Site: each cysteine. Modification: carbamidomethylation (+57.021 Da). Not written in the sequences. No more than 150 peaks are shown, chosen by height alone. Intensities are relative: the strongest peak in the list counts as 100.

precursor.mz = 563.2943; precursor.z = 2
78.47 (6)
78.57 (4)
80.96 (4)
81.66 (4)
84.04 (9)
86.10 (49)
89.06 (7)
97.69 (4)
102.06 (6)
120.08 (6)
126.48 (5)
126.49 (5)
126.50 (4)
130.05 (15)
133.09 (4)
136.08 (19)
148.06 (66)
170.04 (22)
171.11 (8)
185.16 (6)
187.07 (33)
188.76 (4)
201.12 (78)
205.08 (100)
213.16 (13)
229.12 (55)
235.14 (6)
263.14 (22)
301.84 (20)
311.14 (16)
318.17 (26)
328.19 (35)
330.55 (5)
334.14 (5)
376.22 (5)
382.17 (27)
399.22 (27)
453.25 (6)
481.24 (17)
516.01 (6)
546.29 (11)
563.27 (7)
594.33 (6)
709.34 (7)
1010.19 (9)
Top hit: DLVAFYVLGE - 0.99
Molecular formula: C54H80N10O16
Calculated mass: 1124.5754 Da
Mass error: -1.2 ppm
Bond coverage: 7 of 9
Species: Sordaria macrospora
Precursor neutral mass: 1124.574 Da
Fragment matches:
  148.06 y1
  205.08 y2
  318.17 y3
  229.12 b2
  328.19 b3
  399.22 b4
  546.29 b5
  130.05 y1-H2O
  187.07 y2-H2O
  201.12 a2
  171.11 VA internal
  185.16 LV-CO internal
  213.16 LV internal
  235.14 YV-CO internal
  263.14 YV internal
  311.14 FY internal
  382.17 AFY internal
  481.24 VAFY internal
  84.04 immonium E-H2O
  86.10 immonium L/I
  102.06 immonium E
  120.08 immonium F
  136.08 immonium Y

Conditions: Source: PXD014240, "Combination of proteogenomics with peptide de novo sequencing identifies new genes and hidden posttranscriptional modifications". Organism of origin: Sordaria macrospora. Digestion protease: trypsin.